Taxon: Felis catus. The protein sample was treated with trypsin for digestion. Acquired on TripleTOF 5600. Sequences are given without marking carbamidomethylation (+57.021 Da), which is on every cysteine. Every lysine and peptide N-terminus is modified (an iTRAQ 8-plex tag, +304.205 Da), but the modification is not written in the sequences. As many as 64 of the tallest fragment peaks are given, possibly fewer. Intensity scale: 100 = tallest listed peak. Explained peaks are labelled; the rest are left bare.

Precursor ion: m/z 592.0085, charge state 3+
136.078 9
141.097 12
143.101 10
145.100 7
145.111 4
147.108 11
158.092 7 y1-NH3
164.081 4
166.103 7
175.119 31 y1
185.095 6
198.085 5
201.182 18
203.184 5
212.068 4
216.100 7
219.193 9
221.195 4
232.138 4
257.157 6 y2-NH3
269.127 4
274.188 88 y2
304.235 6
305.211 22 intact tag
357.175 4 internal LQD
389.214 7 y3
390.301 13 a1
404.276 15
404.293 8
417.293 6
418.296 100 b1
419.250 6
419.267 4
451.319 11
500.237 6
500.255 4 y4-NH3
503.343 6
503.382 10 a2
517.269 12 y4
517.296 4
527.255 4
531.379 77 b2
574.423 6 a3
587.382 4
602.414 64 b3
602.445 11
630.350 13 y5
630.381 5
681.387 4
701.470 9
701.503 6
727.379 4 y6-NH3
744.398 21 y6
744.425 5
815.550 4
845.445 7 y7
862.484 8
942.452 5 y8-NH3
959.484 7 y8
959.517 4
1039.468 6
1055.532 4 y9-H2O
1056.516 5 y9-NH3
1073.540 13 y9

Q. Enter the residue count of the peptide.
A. Length: 13 residues.

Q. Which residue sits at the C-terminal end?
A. R, arginine.

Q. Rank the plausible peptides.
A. {"LLAVNNTNLQDVR": "99%"}

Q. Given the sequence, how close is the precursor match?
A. With a calculated m/z of 592.0090, the error comes to -0.8 ppm.

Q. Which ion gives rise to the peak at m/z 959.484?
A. The peak at m/z 959.484 comes from y8, that is, the last 8 residues (NTNLQDVR), charge 1+.

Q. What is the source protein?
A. Discs large MAGUK scaffold protein 3 (DLG3, A0ABI7WUB1), residues 296 to 308.